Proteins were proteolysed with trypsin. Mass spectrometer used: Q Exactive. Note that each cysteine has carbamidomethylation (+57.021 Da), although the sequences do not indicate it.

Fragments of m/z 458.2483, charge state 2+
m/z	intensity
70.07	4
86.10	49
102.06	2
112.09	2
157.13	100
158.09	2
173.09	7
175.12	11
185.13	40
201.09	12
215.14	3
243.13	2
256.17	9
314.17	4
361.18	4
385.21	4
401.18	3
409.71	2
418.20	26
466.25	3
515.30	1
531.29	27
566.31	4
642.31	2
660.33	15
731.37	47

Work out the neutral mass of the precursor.
914.482 Da; that is (m/z − 1.00728) times 2.

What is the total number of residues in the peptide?
9 residues long.

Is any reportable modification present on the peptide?
Nope.

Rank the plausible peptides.
AIAELGGER
Chance of being right: 0.95

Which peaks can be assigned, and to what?
175.12 → y1
361.18 → y3
418.20 → y4
531.29 → y5
660.33 → y6
731.37 → y7
185.13 → b2
256.17 → b3
385.21 → b4
158.09 → y1-NH3
401.18 → y4-NH3
642.31 → y6-H2O
157.13 → a2
173.09 → AE-CO internal
201.09 → AE internal
215.14 → EL-CO internal
243.13 → EL internal
314.17 → IAE internal
86.10 → Imm-L/I
102.06 → Imm-E
112.09 → Imm-R-NH3

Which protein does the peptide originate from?
Transketolase (TK) (tktB, Q0RP63), residues 232 to 240.